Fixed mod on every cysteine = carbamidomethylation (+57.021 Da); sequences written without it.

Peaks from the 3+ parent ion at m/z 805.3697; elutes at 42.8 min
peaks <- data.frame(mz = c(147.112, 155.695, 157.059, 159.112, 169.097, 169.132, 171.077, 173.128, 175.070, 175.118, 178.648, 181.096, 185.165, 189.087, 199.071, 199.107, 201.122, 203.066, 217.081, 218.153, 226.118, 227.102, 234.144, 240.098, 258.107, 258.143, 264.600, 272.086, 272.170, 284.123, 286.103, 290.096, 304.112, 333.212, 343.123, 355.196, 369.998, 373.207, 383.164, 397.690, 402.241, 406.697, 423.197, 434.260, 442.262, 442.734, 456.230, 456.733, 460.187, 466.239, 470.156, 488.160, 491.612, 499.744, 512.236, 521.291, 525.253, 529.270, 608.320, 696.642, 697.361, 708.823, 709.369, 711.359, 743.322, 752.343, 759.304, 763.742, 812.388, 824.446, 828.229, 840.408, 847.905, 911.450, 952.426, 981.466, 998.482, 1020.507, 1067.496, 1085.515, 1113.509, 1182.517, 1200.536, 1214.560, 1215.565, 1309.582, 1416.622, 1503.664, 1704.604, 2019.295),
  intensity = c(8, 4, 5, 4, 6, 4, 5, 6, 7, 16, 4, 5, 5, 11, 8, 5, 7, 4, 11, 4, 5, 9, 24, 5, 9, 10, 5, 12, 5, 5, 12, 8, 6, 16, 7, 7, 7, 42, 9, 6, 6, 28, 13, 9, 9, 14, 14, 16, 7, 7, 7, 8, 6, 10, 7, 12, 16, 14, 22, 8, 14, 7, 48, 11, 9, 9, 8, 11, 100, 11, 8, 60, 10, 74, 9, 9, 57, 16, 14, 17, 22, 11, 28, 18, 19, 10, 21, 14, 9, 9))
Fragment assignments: b8 at 812.39, b9 at 911.45, y8 at 840.41, b10 at 998.48, y7 at 709.37, b8++ at 406.70, y12 at 1200.54, y2 at 234.14, y11 at 1113.51, y6 at 608.32, b14 at 1416.62, b12 13C at 1215.57, b12 at 1214.56, b11 at 1085.52, b9++ 13C at 456.73, y3 at 333.21, b5 at 529.27, b7 at 697.36, b9++ at 456.23, b15 at 1503.66, b11-H2O at 1067.50, internal SDS-H2O at 272.09, internal SSE-H2O at 286.10, y5 at 521.29, internal TS at 189.09, internal SE at 217.08, y12-H2O at 1182.52, b3 at 258.14, b10++ at 499.74, b15-H2O++ at 743.32, b10-NH3 at 981.47, y4 at 434.26, internal SE-H2O at 199.07, internal SDS at 290.10, y1 at 147.11, b14++ at 708.82, internal SS at 175.07, internal TV at 201.12, internal PA at 169.10, internal SSE at 304.11, b8-H2O++ at 397.69, internal TV-CO at 173.13, internal DPA at 284.12, internal SS-H2O at 157.06, internal TS-H2O at 171.08, internal SD at 203.07
Sequence: TGVRDPADVSSESDSAMTSSTVSK
Confidence in the match: 99%
Next best: none close
Mods: none
Error: -1.7 ppm
Share of listed intensity explained: 68%
Bond coverage: 19 of 23
Protein match: Beclin 1-associated autophagy-related key regulator (ATG14, Q6ZNE5)

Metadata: The sample comes from Homo sapiens. Sample conditions: strain: RPTEC/TERT1; material: renal proximal tubular epithelial cells; genotype: APEX2 only; extract: streptavidin enrichment of biotinylated proteins. Proteolysis was carried out with trypsin. Recorded on Q Exactive.